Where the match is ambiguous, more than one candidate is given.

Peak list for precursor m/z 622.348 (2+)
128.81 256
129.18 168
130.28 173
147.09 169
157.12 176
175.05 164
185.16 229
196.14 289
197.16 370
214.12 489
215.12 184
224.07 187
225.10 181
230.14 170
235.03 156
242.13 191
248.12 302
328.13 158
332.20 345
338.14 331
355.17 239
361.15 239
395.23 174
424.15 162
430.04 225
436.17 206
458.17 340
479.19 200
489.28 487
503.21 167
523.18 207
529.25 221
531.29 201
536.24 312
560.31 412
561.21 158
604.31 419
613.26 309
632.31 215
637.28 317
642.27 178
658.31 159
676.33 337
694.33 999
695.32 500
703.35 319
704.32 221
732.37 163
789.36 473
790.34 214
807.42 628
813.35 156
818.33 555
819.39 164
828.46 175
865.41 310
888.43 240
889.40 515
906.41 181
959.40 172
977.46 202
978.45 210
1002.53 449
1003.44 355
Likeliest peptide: QLLADVDGAITK, 99%
Modified residues: none
Elemental formula: C54H94N14O19
Calculated mass: 1242.6820 Da
Bonds covered: 9 of 11
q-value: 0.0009
Organism: Trichodesmium erythraeum
Residues whose order the peaks leave open: Q1-L2, G8-A9
Peak labels: 147.09 [y1] | 214.12 [a2] | 224.07 [b2-H2O] | 230.14 [y2-H2O] | 242.13 [b2] | 248.12 [y2] | 338.14 [b3-NH3] | 355.17 [b3] | 361.15 [y3] | 489.28 [y5] | 523.18 [b5-H2O] | 604.31 [y6] | 613.26 [p-H2O(2+)] | 703.35 [y7] | 818.33 [y8] | 819.39 [y8 M+1] | 865.41 [b9-H2O] | 889.40 [y9] | 978.45 [b10-H2O] | 1002.53 [y10] | 1003.44 [y10 M+1]

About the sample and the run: Sample species: Trichodesmium erythraeum IMS101. Sample details: strain: IMS101. Enzyme: trypsin. The instrument in this experiment was Orbitrap Fusion. Fragment masses are of low resolution, good to about 0.5 m/z.